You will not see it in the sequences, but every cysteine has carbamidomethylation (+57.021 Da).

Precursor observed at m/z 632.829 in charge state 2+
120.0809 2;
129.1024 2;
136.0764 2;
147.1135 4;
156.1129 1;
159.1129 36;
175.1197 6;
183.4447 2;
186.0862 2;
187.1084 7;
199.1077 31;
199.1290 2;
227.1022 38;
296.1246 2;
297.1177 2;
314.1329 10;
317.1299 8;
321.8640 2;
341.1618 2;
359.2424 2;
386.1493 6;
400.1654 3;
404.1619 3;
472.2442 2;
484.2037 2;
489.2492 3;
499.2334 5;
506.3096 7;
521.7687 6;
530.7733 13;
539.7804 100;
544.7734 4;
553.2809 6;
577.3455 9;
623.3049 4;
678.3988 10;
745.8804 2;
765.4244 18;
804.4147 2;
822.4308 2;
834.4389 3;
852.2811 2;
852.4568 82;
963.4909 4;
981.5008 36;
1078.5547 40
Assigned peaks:
120.0809 → immonium F
159.1129 → a2
175.1197 → y1
187.1084 → b2
199.1077 → int(PE-CO)
227.1022 → int(PE)
296.1246 → int(PES-H2O)
314.1329 → int(PES)
359.2424 → y3
506.3096 → y4
530.7733 → y10-H2O++
539.7804 → y10++
577.3455 → y5
678.3988 → y6
765.4244 → y7
834.4389 → y8-H2O
852.4568 → y8
963.4909 → y9-H2O
981.5008 → y9
1078.5547 → y10
Peptide call: SVPESSTAFALR (99%)
PTMs: none | Matched intensity: 85% | Cleavages seen: 9 of 11 | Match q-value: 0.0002 | Observed mass: 1263.643 Da | Stretches of unproven order: S1-V2, A10-L11

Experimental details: Species listed for the study: Lathyrus oleraceus and Aspergillus oryzae RIB40. Sample details: material: aqueous extract of colonized pea; time: 7 days; medium: whole yellow pea (solid-state fermentation). Proteins were proteolysed with trypsin. Analysis was carried out on Orbitrap Exploris 480.